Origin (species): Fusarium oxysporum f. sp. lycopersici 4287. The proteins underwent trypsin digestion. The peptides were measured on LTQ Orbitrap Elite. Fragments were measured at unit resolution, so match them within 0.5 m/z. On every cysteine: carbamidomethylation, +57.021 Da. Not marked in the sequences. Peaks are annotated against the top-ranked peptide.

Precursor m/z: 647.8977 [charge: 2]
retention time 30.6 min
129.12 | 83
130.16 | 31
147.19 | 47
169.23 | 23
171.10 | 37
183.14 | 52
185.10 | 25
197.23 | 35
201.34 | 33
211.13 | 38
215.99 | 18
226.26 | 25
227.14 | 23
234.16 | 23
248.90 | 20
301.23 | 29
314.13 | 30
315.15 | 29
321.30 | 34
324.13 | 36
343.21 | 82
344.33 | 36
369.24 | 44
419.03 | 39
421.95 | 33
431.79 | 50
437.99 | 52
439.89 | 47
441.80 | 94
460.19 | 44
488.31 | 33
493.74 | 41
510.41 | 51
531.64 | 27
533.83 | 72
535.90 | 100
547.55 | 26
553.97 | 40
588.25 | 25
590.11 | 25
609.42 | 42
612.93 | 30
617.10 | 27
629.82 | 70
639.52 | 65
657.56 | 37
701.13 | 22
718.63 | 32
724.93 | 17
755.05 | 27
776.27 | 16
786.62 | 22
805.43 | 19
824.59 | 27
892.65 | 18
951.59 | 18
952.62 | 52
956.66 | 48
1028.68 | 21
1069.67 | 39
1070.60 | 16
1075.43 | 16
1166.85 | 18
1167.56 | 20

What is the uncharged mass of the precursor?
1293.781 Da. Working: subtract the proton mass 1.00728 from the m/z, then multiply by 2.

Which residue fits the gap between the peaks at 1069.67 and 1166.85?
Observed difference: 97.18. Matching residue: proline (P). Residue mass: 97.05.

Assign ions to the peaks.
147.19,y1
343.21,y3
657.56,y5
786.62,y6
956.66,y8
1069.67,y9
1166.85,y10
226.26,b2
824.59,b7
952.62,b8
129.12,y1-H2O
321.30,b3-H2O
1070.60,y9 M+1

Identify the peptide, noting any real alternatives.
KPLVAEWKPVK 0.99

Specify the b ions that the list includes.
b2, b7 and b8.

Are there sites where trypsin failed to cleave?
Missed sites: 0.